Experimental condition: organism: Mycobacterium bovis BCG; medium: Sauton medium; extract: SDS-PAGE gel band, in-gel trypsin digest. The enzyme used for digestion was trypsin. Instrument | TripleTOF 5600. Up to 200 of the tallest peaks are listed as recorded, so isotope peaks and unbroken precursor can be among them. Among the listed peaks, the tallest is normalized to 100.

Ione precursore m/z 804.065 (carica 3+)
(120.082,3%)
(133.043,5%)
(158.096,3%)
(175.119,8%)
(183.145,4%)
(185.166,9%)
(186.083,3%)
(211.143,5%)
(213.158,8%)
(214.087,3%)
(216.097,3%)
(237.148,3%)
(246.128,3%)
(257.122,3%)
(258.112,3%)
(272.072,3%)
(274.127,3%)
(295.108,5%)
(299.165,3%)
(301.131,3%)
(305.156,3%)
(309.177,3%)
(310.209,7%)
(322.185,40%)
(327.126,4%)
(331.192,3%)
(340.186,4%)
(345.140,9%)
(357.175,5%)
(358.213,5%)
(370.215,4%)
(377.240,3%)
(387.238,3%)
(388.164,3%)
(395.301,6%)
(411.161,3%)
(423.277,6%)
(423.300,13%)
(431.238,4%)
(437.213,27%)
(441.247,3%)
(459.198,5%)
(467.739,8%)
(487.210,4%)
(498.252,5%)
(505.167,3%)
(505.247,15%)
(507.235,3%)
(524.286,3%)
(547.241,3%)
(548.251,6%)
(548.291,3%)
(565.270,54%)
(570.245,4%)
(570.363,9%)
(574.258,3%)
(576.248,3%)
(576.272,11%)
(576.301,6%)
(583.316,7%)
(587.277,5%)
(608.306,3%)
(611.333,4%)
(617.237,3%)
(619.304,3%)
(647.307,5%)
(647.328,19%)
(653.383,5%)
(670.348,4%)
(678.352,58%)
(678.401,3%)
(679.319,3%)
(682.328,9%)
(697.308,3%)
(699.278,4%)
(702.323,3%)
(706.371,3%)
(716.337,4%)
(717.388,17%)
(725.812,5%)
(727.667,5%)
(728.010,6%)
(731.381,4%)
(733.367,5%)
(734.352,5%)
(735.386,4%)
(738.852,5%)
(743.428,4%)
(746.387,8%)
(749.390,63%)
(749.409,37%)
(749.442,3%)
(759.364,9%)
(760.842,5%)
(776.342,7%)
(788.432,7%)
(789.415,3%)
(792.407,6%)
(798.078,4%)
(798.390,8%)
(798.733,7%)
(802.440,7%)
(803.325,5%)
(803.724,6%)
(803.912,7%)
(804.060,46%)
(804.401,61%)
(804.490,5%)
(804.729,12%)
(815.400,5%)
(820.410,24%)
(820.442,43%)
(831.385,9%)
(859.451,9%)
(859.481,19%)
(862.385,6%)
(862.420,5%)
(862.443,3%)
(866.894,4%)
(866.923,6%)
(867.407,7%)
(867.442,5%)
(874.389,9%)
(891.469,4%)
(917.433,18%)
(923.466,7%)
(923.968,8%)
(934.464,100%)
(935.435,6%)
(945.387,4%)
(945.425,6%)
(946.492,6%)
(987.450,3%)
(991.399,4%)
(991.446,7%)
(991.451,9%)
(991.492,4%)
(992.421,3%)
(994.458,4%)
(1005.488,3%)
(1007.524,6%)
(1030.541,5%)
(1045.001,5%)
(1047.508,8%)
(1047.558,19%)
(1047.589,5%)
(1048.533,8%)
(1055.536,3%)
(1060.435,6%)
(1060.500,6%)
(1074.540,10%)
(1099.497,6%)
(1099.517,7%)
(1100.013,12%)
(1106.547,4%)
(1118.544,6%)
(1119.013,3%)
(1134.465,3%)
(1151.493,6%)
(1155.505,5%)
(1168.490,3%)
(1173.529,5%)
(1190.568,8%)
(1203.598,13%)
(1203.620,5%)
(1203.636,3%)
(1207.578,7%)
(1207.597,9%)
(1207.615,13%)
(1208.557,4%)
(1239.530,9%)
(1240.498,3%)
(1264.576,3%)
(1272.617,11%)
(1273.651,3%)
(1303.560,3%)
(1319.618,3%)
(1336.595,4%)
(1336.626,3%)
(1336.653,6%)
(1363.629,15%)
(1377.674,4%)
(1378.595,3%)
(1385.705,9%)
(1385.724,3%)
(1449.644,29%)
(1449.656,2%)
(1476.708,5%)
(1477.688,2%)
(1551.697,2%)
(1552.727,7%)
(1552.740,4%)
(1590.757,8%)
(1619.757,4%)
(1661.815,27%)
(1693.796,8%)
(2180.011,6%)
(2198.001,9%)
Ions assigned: {"934.464": "y8", "749.390": "y6", "804.401": "p^3+i", "678.352": "y5", "565.270": "y4", "804.060": "p^3", "820.442": "y7", "322.185": "y2", "1661.815": "b15", "437.213": "y3", "859.481": "b8", "1047.558": "y9", "647.328": "int(PIFM(+15.99)AA)", "917.433": "y8-NH3", "717.388": "b6", "1363.629": "b12", "505.247": "int(PIFM(+15.99))", "423.300": "b4", "1203.598": "b11", "804.729": "p^3+2i", "1100.013": "y19^2+i", "1074.540": "b10", "185.166": "a2", "345.140": "int(SQE)", "570.363": "b5", "2198.001": "y19", "1207.597": "y10", "1693.796": "y15", "467.739": "y8^2", "798.390": "p-NH3^3", "213.158": "b2", "1190.568": "y10-NH3", "1590.757": "b14", "175.119": "y1", "788.432": "b7", "798.733": "p-NH3^3+i", "802.440": "y7-H2O", "1099.517": "y19^2", "310.209": "b3", "776.342": "y13^2", "395.301": "a4", "548.251": "y4-NH3", "1336.653": "y11", "946.492": "b9", "2180.011": "y19-H2O", "1030.541": "y9-NH3", "358.213": "int(PIF)", "459.198": "int(C(+57.02)INA)", "357.175": "int(LQD)", "295.108": "int(FM(+15.99))", "133.043": "imm(C(cam))", "211.143": "int(LP)", "1476.708": "b13", "994.458": "y17^2", "731.381": "y6-H2O", "183.145": "int(LP-CO)", "798.078": "p-H2O^3", "327.126": "int(SQE-H2O)", "120.082": "imm(F)", "216.097": "int(SQ)", "299.165": "int(INA)", "305.156": "y2-NH3", "1319.618": "y11-NH3", "186.083": "int(NA)", "547.241": "y4-H2O", "388.164": "int(C(+57.02)IN)", "158.096": "y1-NH3", "257.122": "int(NAA)", "258.112": "int(QE)", "274.127": "y4-H2O^2", "505.167": "int(SQEC(+57.02))", "524.286": "y9^2", "1477.688": "b13+i", "1551.697": "y13"}
Shortlist:
  VLPIFM(+15.99)AASQEC(+57.02)INAALQDFR | 99%
PTMs: oxidation on M6 and carbamidomethylation on C12 | Monoisotopic mass: 2409.1821 Da | Bond coverage: 19 of 20 | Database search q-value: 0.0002 | Measured neutral mass: 2409.173 Da | Order not fixed by the main ion series: V1-L2